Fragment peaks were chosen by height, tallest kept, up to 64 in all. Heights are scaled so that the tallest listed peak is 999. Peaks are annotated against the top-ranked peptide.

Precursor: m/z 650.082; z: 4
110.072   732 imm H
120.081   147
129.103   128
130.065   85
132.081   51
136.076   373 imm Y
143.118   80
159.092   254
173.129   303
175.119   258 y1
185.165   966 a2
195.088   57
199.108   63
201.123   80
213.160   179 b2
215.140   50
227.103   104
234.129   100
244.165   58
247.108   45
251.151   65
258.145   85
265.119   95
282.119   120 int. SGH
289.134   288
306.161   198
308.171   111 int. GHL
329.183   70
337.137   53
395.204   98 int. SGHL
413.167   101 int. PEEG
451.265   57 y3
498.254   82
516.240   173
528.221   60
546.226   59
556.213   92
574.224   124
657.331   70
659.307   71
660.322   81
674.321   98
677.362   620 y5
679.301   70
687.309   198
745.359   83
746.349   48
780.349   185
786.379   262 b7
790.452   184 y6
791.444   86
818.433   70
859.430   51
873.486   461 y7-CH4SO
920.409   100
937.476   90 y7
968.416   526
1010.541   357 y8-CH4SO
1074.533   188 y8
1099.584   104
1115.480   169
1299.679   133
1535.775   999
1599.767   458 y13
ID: VIEYSGHLVPEEGIHM[Oxidation]IPELYR
Certainty: 90%
Molecular formula: C118H181N29O35S; Monoisotopic mass: 2596.2996 Da; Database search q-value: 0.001; Protein: Electron transfer flavoprotein-quinoneoxidoreductase ydiS (TPE_1241, S6A3N8); Order not fixed by the main ion series: V1-I2, E3-H7, L8-V9, P10-I14, P18-E19, L20-Y21
Likely also present: SLGALLAHFENK, charge 2, m/z 650.36; its peaks: b2 201.123, b3 258.145, b4 329.183, y5 674.321, y6 745.359, y10 1099.584

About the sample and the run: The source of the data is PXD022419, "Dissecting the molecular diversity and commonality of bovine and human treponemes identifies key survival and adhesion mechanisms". Sample details: organism: Treponema pedis; material: cell pellet. Cleaved with trypsin. The measurements were made on Q Exactive.